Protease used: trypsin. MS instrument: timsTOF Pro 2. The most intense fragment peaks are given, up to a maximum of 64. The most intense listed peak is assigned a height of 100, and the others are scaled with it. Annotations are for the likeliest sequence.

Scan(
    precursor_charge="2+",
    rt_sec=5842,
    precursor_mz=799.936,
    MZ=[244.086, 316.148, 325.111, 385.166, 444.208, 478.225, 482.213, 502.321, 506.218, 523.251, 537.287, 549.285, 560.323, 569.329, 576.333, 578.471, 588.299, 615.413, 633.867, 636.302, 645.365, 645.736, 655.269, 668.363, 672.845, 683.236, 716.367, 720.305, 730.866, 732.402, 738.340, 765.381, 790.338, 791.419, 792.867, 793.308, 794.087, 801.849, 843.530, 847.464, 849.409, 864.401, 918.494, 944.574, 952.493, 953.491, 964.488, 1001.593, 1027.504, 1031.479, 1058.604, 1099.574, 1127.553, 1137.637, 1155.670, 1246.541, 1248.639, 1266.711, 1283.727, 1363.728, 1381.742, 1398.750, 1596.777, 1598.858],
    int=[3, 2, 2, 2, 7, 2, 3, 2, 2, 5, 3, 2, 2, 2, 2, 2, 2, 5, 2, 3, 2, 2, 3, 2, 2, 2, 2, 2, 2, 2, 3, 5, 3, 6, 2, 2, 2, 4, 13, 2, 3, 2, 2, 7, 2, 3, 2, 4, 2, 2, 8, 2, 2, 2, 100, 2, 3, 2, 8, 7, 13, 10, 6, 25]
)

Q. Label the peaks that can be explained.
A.
316.148	b3
444.208	b4
523.251	b5-H2O
569.329	y11-H2O++
615.413	y5
738.340	b8-H2O
791.419	prec-NH3++
843.530	y7
944.574	y8
1001.593	y9
1058.604	y10
1155.670	y11
1266.711	y12-NH3
1283.727	y12
1381.742	y13-NH3
1398.750	y13
1598.858	prec

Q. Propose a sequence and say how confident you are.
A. SLDQPGGTLDLTLIR
Certainty: 99%

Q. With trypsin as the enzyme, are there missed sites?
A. No site was missed.

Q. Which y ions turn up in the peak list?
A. y5, y7, y8, y9, y10, y11, y12 and y13.

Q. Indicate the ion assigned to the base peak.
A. Assignment for m/z 1155.670: y11, i.e. the last 11 residues (PGGTLDLTLIR), charge 1+.